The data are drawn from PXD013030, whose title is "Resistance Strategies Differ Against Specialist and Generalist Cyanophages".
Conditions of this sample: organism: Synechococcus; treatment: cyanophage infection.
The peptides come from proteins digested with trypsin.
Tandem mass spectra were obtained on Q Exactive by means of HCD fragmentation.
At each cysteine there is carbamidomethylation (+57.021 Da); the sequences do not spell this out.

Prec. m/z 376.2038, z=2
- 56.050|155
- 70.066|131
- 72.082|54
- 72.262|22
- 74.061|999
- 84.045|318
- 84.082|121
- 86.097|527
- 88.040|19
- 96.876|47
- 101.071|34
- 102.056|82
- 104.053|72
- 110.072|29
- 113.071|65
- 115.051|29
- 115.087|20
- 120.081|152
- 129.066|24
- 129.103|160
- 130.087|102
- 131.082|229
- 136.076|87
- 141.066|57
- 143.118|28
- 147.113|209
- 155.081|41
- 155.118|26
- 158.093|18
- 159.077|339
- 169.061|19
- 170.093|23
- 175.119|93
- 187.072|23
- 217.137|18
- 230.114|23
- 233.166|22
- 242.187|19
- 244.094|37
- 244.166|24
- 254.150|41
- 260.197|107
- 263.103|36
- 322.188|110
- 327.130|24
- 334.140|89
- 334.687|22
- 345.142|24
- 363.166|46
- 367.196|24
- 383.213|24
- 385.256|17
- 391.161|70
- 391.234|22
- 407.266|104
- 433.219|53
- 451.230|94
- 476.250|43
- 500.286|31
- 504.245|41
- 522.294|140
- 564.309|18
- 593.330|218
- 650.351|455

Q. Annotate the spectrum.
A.
147.113	y1
260.197	y2
407.266	y3
522.294	y4
593.330	y5
650.351	y6
159.077	b2
230.114	b3
345.142	b4
129.103	y1-18
130.087	y1-17
242.187	y2-18
141.066	b2-18
327.130	b4-18
74.061	a1
131.082	a2
367.196	precursor-18^2
101.071	internal GA-28
129.066	internal GA
187.072	internal AD
244.094	internal GAD
263.103	internal DF
334.140	internal ADF
391.161	internal GADF
84.082	K-17 immonium
86.097	L/I immonium
88.040	D immonium
120.081	F immonium

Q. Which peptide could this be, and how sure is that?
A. TGADFLK (0.99)

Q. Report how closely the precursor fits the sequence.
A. The deviation from the calculated m/z of 376.2029 is +2.4 ppm.

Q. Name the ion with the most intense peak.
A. Peak at m/z 74.061, assigned a1: the first residue (T), charge 1+, minus CO.